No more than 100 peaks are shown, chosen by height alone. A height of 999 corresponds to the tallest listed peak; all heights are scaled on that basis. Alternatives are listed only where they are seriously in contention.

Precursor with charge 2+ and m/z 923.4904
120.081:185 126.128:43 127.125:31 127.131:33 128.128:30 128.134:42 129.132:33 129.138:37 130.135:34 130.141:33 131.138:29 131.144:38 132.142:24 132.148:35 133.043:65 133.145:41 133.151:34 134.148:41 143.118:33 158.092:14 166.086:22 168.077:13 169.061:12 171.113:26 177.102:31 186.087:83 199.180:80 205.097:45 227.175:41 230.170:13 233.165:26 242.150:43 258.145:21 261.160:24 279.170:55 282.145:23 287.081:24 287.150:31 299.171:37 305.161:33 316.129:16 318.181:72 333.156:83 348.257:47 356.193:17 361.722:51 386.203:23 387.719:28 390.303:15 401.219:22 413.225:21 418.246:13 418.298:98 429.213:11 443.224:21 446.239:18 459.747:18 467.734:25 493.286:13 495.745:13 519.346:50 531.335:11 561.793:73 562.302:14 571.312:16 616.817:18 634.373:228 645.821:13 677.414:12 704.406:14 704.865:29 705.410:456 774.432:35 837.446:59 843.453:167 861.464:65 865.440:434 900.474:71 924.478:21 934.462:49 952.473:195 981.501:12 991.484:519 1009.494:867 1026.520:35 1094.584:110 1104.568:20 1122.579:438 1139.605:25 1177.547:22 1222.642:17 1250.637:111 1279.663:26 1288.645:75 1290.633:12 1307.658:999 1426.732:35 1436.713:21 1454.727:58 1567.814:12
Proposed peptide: (+304.21)-LTDAC(+57.02)SGLQGFLIF
Certainty: secure, 99%
PTMs: a TMTpro tag on the N-terminus and carbamidomethylation on C5
Formula: C78[13C]7H133N17[15N]2O24S
Theoretical neutral mass: 1844.9667 Da
Error: -0.3 ppm
Share of listed intensity explained: 85%
Backbone bonds with an ion: 13 of 13
Measured neutral mass: 1844.966 Da
Cleavage: one end was not made by the enzyme
Order taken from the database: none
Matched peaks:
m/z 120.08: imm F
m/z 126.13: reporter
m/z 127.13: reporter
m/z 127.13: reporter
m/z 128.13: reporter
m/z 128.13: reporter
m/z 129.13: reporter
m/z 129.14: reporter
m/z 130.14: reporter
m/z 130.14: reporter
m/z 131.14: reporter
m/z 131.14: reporter
m/z 132.14: reporter
m/z 132.15: reporter
m/z 133.04: imm C(cam)
m/z 133.15: reporter
m/z 133.15: reporter
m/z 134.15: reporter
m/z 143.12: internal-GL-CO
m/z 158.09: internal-QG-CO
m/z 166.09: y(1)
m/z 171.11: internal-GL
m/z 177.10: internal-GF-CO
m/z 186.09: internal-QG
m/z 199.18: internal-LI-CO
m/z 205.10: internal-GF
m/z 227.18: internal-LI
m/z 242.15: internal-LQ
m/z 258.15: internal-SGL
m/z 261.16: y(2)-H2O
m/z 279.17: y(2)
m/z 299.17: internal-GLQ
m/z 318.18: internal-GFL
m/z 333.16: internal-QGF
m/z 356.19: internal-GLQG
m/z 386.20: internal-SGLQ
m/z 390.30: a(1)
m/z 418.30: b(1)
m/z 446.24: internal-LQGF
m/z 519.35: b(2)
m/z 634.37: b(3)
m/z 677.41: a(4)
m/z 705.41: b(4)
m/z 837.45: a(5)
m/z 865.44: b(5)
m/z 924.48: a(6)
m/z 934.46: b(6)-H2O
m/z 952.47: b(6)
m/z 981.50: a(7)
m/z 991.48: b(7)-H2O
m/z 1009.49: b(7)
m/z 1094.58: a(8)
m/z 1104.57: b(8)-H2O
m/z 1122.58: b(8)
m/z 1222.64: a(9)
m/z 1250.64: b(9)
m/z 1279.66: a(10)
m/z 1290.63: b(10)-NH3
m/z 1307.66: b(10)
m/z 1426.73: a(11)
m/z 1436.71: b(11)-H2O
m/z 1454.73: b(11)
m/z 1567.81: b(12)

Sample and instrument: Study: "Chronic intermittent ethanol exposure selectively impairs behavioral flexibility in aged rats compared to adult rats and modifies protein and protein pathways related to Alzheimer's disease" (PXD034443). Taxonomy: Rattus norvegicus. Digestion protease: trypsin. Mass spectrometer: Q Exactive HF.